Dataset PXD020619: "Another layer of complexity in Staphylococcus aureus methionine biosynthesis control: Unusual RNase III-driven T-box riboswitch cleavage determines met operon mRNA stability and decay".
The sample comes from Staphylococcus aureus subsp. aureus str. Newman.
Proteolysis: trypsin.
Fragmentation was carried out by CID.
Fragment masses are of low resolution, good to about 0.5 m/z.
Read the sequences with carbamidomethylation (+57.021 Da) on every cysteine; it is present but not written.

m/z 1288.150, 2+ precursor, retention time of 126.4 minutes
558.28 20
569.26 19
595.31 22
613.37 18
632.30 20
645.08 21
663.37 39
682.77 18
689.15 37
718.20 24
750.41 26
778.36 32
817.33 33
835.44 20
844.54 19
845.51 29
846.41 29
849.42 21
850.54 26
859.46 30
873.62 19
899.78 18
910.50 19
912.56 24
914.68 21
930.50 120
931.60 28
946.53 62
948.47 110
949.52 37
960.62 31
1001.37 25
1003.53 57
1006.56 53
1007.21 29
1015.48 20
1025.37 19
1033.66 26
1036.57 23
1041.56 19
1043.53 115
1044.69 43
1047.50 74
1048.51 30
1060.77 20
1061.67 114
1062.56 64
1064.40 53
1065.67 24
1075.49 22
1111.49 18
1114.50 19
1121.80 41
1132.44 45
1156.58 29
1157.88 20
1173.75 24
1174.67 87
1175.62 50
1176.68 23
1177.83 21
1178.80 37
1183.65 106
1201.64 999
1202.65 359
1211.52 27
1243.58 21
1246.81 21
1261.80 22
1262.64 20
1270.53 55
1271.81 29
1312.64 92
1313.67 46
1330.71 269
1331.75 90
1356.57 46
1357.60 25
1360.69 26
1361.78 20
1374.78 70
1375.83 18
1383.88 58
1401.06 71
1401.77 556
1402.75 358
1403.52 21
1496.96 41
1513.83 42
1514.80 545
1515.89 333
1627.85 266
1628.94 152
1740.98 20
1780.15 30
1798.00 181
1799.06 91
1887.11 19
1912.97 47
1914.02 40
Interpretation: GYLDDVDGLIIAEPTGSGIYYAHK[Label:13C(6)15N(2)]
Est. probability: 99%
Modified residues: a heavy SILAC label on K24; Cleavages seen: 12 of 23; Precursor neutral mass: 2574.285 Da; Residues whose order the peaks leave open: G1-D5, P14-T15, G18-K24
Peak labels:
* 663.37 = b6
* 750.41 = a7
* 778.36 = b7
* 817.33 = b8-H2O
* 835.44 = b8
* 859.46 = y7
* 930.50 = b9-H2O
* 931.60 = b9-H2O M+1
* 946.53 = y8
* 948.47 = b9
* 949.52 = b9 M+1
* 1003.53 = y9
* 1006.56 = y19++
* 1033.66 = a10
* 1043.53 = b10-H2O
* 1044.69 = b10-H2O M+1
* 1061.67 = b10
* 1062.56 = b10 M+1
* 1156.58 = b11-H2O
* 1174.67 = b11
* 1175.62 = b11 M+1
* 1183.65 = y11-H2O
* 1201.64 = y11
* 1202.65 = y11 M+1
* 1312.64 = y12-H2O
* 1330.71 = y12
* 1331.75 = y12 M+1
* 1374.78 = b13
* 1375.83 = b13 M+1
* 1401.77 = y13
* 1402.75 = y13 M+1
* 1514.80 = y14
* 1515.89 = y14 M+1
* 1627.85 = y15
* 1628.94 = y15 M+1
* 1798.00 = y17
* 1799.06 = y17 M+1
* 1912.97 = y18
* 1914.02 = y18 M+1